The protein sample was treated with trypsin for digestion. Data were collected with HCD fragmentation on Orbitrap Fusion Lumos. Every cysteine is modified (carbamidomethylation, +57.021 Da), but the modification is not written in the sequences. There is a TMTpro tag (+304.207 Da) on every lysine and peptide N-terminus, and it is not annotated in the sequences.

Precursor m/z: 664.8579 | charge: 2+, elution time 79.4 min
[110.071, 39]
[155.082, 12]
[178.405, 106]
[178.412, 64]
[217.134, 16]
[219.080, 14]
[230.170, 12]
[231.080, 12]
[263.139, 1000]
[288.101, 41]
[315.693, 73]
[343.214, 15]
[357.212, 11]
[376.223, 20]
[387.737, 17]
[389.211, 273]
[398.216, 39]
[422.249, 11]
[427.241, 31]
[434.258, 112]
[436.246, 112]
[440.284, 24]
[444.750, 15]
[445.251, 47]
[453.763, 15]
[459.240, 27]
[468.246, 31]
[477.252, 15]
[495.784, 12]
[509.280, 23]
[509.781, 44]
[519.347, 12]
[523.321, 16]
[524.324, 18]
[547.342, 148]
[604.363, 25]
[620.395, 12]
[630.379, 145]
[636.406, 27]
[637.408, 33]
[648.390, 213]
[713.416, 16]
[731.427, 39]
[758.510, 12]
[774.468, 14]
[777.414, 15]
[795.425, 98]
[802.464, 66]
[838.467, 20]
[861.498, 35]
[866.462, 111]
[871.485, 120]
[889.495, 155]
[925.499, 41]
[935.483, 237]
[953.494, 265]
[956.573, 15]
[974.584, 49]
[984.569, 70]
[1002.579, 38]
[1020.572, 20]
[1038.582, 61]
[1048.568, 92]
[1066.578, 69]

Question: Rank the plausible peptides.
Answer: ELTM(ox)ASLPF [very high, 99%]

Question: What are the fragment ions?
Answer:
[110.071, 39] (?)
[155.082, 12] (?)
[178.405, 106] (?)
[178.412, 64] (?)
[217.134, 16] (?)
[219.080, 14] (int M(ox)A)
[230.170, 12] (?)
[231.080, 12] (?)
[263.139, 1000] (y2)
[288.101, 41] (?)
[315.693, 73] (?)
[343.214, 15] (?)
[357.212, 11] (?)
[376.223, 20] (y3)
[387.737, 17] (?)
[389.211, 273] (?)
[398.216, 39] (?)
[422.249, 11] (?)
[427.241, 31] (?)
[434.258, 112] (b1)
[436.246, 112] (?)
[440.284, 24] (?)
[444.750, 15] (?)
[445.251, 47] (?)
[453.763, 15] (?)
[459.240, 27] (?)
[468.246, 31] (?)
[477.252, 15] (?)
[495.784, 12] (?)
[509.280, 23] (?)
[509.781, 44] (?)
[519.347, 12] (a2)
[523.321, 16] (?)
[524.324, 18] (?)
[547.342, 148] (b2)
[604.363, 25] (?)
[620.395, 12] (a3)
[630.379, 145] (b3-H2O)
[636.406, 27] (?)
[637.408, 33] (?)
[648.390, 213] (b3)
[713.416, 16] (?)
[731.427, 39] (b4-CH4SO)
[758.510, 12] (?)
[774.468, 14] (?)
[777.414, 15] (b4-H2O)
[795.425, 98] (b4)
[802.464, 66] (b5-CH4SO)
[838.467, 20] (a5)
[861.498, 35] (?)
[866.462, 111] (b5)
[871.485, 120] (?)
[889.495, 155] (b6-CH4SO)
[925.499, 41] (a6)
[935.483, 237] (b6-H2O)
[953.494, 265] (b6)
[956.573, 15] (?)
[974.584, 49] (?)
[984.569, 70] (?)
[1002.579, 38] (b7-CH4SO)
[1020.572, 20] (?)
[1038.582, 61] (a7)
[1048.568, 92] (b7-H2O)
[1066.578, 69] (b7)

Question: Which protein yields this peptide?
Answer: 5'-3' exoribonuclease 2 (XRN2, Q9H0D6), residues 316 to 324.

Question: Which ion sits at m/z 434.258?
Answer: m/z 434.258 represents b1, namely the first residue (E), charge 1+.

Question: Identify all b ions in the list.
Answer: b1, b2, b3, b4, b5, b6 and b7.